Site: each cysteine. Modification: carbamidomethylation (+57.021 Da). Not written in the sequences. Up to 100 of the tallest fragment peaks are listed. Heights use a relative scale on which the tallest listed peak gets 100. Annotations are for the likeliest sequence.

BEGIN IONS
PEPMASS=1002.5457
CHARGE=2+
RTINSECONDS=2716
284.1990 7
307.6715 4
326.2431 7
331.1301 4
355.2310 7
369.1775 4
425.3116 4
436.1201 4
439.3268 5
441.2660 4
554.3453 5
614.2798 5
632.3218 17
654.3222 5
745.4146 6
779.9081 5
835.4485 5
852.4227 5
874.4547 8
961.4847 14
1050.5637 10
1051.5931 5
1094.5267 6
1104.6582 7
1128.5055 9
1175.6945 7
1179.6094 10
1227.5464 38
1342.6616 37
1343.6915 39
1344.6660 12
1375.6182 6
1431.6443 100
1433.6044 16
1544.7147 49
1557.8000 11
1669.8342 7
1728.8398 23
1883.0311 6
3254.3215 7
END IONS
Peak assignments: 632.3218: y(6), 961.4847: y(9)-H2O, 1050.5637: y(10), 745.4146: y(7)
Ranking:
  LKM(ox)LQNIPAYALSEPTAK (confidence 60%)

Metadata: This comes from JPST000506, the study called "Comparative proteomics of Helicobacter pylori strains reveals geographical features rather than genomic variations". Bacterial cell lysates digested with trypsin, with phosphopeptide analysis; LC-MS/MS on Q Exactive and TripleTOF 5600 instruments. The enzyme used for digestion was trypsin.